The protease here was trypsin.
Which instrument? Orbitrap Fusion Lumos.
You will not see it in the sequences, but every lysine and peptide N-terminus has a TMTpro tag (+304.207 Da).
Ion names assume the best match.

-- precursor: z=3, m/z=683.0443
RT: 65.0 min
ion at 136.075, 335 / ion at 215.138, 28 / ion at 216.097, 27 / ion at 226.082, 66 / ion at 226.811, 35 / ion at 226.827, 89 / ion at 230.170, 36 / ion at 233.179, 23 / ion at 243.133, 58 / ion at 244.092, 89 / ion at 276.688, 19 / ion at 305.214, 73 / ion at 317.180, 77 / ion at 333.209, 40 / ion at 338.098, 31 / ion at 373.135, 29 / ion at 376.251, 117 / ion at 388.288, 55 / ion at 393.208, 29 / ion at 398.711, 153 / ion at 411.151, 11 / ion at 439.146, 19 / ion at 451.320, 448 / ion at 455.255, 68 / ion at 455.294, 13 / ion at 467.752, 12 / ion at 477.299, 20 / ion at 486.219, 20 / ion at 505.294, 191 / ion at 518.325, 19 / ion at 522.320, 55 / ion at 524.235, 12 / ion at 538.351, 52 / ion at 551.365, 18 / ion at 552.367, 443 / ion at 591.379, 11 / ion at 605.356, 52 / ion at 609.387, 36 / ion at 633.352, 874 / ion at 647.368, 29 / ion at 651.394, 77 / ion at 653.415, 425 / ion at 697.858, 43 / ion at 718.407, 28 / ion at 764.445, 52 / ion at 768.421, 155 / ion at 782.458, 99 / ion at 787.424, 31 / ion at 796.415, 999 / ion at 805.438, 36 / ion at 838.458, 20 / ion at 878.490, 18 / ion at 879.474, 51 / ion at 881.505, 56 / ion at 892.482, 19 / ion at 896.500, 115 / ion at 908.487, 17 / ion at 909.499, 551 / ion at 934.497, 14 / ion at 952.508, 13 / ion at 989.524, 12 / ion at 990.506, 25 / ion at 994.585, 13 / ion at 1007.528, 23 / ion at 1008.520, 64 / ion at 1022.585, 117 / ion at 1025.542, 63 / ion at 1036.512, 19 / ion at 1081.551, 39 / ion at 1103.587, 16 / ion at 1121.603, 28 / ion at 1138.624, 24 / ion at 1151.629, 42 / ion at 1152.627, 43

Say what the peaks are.
451.32: y1
552.37: y2
276.69: y2^2
653.42: y3
782.46: y4
896.50: y5
1025.54: y6
1138.62: y7
376.25: b1
505.29: b2
633.35: b3
796.42: b4
909.50: b5
1022.59: b6
1151.63: b7
764.45: y4-H2O
878.49: y5-H2O
879.47: y5-NH3
1007.53: y6-H2O
1008.52: y6-NH3
1121.60: y7-NH3
477.30: a2
605.36: a3
768.42: a4
881.51: a5
994.59: a6
215.14: int(LE-CO)
216.10: int(EN-CO)
226.08: int(EN-H2O)
243.13: int(LE)
244.09: int(EN)
373.14: int(ENE)
486.22: int(LENE)
136.08: imm(Y)
305.21: cleaved tag
1152.63: b7 M+1

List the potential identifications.
AEQYLLENETTK
Probability correct: 0.99

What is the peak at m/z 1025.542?
Peak at m/z 1025.542, assigned y6: the last 6 residues (ENETTK), charge 1+.